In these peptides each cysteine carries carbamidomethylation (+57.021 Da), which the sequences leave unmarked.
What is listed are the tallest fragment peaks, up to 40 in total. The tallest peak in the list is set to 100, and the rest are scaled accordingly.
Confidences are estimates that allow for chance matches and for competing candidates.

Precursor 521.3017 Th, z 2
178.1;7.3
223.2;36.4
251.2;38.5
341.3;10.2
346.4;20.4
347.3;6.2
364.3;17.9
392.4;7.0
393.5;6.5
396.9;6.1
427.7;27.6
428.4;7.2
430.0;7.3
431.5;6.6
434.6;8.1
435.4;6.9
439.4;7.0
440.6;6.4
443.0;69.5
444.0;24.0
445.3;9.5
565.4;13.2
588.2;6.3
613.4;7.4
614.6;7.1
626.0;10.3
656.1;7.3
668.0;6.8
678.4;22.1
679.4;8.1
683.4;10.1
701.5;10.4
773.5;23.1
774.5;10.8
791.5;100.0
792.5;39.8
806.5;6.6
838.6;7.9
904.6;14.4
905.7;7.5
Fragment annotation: 341.3 (y3 +HGK); 565.4 (y5 +SH); 678.4 (y6 +L); 791.5 (y7 +I); 904.6 (y8 +I); 251.2 (b2 +HI); 364.3 (b3 +I); 701.5 (b6 +LSH); 838.6 (b7 +H); 773.5 (y7-H2O); 346.4 (b3-H2O); 223.2 (a2); 679.4 (y6 isotope); 792.5 (y7 isotope); 905.7 (y8 isotope)
Call: HIILSHHGK
Assignment confidence: 99%
Modified residues: none; Molecular formula: C47H76N16O11; Precursor error: +0.9 ppm; Order not fixed by the main ion series: S5-H6, G8-K9

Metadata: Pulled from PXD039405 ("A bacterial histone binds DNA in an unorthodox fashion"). Sample details: organism: Bdellovibrio bacteriovorus; material: cells; extract: sucrose gradient top fraction (soluble cytosolic proteins); method: LTQ Orbitrap Velos, CID, 120 min stepped gradient. Digest: trypsin. For these spectra the fragmentation method was CID. Fragment m/z values are accurate only to about 0.5.